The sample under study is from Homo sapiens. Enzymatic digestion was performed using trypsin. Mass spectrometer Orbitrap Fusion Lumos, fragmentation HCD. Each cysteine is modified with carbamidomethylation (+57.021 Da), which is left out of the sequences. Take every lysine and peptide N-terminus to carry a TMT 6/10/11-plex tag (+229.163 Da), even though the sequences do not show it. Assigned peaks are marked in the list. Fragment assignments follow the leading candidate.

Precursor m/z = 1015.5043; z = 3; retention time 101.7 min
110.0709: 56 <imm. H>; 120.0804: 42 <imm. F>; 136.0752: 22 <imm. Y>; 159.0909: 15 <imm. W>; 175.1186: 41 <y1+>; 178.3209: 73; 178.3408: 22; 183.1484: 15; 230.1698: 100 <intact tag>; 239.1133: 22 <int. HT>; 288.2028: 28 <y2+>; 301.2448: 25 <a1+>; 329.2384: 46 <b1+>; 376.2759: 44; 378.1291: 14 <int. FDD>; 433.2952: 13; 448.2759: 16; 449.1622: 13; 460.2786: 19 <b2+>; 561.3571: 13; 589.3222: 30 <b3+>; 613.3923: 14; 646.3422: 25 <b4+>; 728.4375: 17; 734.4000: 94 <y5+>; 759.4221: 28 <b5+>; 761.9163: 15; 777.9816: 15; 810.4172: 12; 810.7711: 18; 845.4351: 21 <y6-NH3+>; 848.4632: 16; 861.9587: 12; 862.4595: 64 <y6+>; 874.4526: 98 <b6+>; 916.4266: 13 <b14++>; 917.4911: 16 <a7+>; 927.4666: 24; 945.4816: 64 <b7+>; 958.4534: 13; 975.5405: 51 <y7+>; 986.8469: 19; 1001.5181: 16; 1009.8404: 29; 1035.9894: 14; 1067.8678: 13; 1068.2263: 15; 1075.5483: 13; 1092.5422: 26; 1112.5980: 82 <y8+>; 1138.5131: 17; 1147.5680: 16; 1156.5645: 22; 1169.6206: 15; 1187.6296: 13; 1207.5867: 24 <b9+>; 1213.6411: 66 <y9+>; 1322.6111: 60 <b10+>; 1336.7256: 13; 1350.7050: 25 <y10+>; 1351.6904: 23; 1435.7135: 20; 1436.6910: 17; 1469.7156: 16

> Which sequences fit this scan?
VMEGLDAFDDLMQHTHIQPWYLR (secure)

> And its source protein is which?
Prostaglandin E synthase 2 (PTGES2, Q9H7Z7), residues 343 to 365.

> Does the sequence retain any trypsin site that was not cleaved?
No.

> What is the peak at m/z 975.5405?
m/z 975.5405: y7+, the last 7 residues (IQPWYLR), charge 1+.